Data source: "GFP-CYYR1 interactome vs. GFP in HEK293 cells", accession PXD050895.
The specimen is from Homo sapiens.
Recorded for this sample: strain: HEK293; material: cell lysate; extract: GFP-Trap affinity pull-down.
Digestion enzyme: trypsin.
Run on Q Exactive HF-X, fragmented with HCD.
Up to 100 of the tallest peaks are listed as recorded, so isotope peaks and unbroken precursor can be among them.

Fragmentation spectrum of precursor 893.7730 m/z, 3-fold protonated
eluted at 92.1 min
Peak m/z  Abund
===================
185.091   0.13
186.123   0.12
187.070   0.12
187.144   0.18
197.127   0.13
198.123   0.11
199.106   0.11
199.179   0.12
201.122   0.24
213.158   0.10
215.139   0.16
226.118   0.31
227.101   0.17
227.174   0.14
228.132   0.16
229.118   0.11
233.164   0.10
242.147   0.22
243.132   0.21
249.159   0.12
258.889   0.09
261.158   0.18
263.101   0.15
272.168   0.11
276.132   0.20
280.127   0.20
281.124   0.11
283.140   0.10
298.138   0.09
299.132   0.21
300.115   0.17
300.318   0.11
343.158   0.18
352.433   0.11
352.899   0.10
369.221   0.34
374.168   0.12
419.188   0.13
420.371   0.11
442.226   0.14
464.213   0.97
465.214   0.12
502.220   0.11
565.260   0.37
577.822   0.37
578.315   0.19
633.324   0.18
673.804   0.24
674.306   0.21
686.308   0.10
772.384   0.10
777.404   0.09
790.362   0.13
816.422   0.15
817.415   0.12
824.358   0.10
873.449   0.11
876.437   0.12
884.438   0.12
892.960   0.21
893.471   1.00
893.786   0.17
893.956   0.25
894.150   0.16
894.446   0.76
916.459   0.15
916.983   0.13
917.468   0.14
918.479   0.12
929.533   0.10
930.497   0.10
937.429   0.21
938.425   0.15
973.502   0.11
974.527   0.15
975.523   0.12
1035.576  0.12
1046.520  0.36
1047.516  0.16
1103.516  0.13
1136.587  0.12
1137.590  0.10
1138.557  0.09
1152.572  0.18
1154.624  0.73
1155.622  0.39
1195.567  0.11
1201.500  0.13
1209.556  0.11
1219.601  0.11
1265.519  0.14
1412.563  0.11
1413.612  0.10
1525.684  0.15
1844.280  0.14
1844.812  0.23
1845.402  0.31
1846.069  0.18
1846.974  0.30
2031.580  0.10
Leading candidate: GSDESIGKGDGFDFLPQLNSVFPPR
Assignment confidence: highly likely, 90%
Mods: none
Precursor error: -0.2 ppm
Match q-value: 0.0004
Organism: Homo sapiens
Neutral mass: 2678.297 Da
Residues whose order the peaks leave open: G1-G11, F12-D13, P16-Q17, N19-F22, P24-R25
What each peak is: {"272.168": "y2", "369.221": "y3", "816.422": "y7", "929.533": "y8", "1154.624": "y10", "577.822": "y10²⁺", "502.220": "b11²⁺", "1265.519": "b13", "1412.563": "b14", "1525.684": "b15", "916.459": "y16-NH3²⁺", "1195.567": "b23-H2O²⁺", "1155.622": "y10 13C"}